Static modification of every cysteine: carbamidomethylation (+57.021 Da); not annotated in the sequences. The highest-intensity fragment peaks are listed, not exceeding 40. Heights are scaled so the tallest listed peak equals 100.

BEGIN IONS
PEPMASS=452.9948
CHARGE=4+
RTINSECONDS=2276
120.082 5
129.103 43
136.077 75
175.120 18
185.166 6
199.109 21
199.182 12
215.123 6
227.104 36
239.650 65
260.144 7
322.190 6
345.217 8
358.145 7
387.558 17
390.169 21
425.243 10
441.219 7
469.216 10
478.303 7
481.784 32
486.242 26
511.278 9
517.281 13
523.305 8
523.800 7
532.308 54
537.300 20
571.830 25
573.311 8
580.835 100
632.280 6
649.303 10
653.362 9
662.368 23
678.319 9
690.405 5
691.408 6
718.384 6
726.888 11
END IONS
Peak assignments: 175.120 is y1; 239.650 is y3^2; 425.243 is y6^2; 481.784 is y7^2; 532.308 is y8^2; 580.835 is y9^2; 387.558 is y9^3; 662.368 is y10^2; 726.888 is y11^2; 517.281 is y12^3; 260.144 is b2; 486.242 is b4; 649.303 is b5; 523.305 is y8-H2O^2; 523.800 is y8-NH3^2; 571.830 is y9-H2O^2; 653.362 is y10-H2O^2; 469.216 is b4-NH3; 632.280 is b5-NH3; 199.109 is internal PT; 227.104 is internal PE; 358.145 is internal MPE; 390.169 is internal PEY; 120.082 is imm F; 136.077 is imm Y
Sequence: KMPEYPTLQKDFRR (99%)
Modifications: none | Chemical formula: C81H129N23O22S | Mass error: +5.4 ppm | Share of listed intensity explained: 80% | Bond coverage: 9 of 13 | Protein: Cyclin-dependent kinase 19 (CDK19, Q9BWU1) | Protein positions: 272-285 | Precursor neutral mass: 1807.950 Da

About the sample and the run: The origin of the sample is Homo sapiens. Protease used: trypsin. Dissociation method: HCD.